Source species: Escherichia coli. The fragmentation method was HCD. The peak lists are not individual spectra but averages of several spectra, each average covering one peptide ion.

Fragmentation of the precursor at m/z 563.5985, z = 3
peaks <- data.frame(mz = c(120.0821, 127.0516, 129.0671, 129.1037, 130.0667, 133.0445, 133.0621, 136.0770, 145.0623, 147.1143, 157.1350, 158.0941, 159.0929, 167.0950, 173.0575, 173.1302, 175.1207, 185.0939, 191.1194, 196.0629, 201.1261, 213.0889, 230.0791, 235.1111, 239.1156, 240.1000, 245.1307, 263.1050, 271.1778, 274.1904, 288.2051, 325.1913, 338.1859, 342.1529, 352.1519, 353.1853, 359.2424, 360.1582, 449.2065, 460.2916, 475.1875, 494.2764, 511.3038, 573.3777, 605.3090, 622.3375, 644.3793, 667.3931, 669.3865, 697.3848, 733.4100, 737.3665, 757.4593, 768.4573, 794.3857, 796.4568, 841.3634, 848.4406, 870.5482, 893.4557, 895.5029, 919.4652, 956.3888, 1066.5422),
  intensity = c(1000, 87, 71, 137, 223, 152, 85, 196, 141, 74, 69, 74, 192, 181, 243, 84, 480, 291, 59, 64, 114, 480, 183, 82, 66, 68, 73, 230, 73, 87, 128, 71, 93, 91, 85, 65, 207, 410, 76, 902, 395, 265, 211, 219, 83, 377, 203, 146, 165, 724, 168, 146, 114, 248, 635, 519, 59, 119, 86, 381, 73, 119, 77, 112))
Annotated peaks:
175.1207: y1 +R
288.2051: y2 +I
359.2424: y3 +A
460.2916: y4 +T
573.3777: y5 +I
733.4100: y6 +C[Carbamidomethyl]
848.4406: y7 +D
919.4652: y8 +A
1066.5422: y9 +F
173.0575: b2 +DG
230.0791: b3 +G
841.3634: b8
956.3888: b9 +D
158.0941: y1-NH3
271.1778: y2-NH3
145.0623: a2
120.0821: immonium F
133.0445: immonium C(cam)
Call: DGGAQH[Carbamidomethyl]FADC[Carbamidomethyl]ITAIR
Chance of being right: 0.55
Runners-up: [Carbamidomethyl]-DGGAQHFADC[Carbamidomethyl]ITAIR [0.45]
The fragments leave the site open.
Taxon: Escherichia coli